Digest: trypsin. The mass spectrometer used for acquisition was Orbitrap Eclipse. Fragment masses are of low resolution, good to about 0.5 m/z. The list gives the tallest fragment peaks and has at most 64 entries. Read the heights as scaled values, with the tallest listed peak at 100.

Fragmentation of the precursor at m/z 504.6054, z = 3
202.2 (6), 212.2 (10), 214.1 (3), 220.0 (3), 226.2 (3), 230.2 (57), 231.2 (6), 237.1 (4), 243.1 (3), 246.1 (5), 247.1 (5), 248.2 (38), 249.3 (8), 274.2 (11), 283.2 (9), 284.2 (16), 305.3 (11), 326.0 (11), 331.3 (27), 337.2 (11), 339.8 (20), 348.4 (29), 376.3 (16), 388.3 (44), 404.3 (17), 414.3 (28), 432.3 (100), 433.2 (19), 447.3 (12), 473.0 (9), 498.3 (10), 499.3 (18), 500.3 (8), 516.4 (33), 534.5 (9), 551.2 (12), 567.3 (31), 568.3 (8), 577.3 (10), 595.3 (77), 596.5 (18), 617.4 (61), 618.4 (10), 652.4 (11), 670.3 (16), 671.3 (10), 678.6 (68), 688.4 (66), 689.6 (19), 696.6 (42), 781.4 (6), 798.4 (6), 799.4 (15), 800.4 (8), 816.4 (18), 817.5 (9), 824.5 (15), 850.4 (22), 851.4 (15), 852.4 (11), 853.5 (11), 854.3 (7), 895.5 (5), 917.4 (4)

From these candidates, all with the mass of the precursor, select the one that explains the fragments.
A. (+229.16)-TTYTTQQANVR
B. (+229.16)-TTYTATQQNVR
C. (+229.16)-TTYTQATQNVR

Answer: C ((+229.16)-TTYTQATQNVR). Looking at matched b and y ions, we get 9 for A, 9 for B and 13 for C.

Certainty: 99%
What each peak is: b(2) 432.3, b(3) 595.3, y(6) 688.4, y(5) 617.4, y(3) 388.3, y(4) 516.4, a(3) 567.3, b(1) 331.3, b(2) M+1 433.2, y(6) M+1 689.6, b(3) M+1 596.5, y(7) 816.4, a(2) 404.3, b(5) 824.5, y(2) 274.2, b(3)-18 577.3, y(5) M+1 618.4, y(7) M+1 817.5, y(7)-18 798.4, b(6) 895.5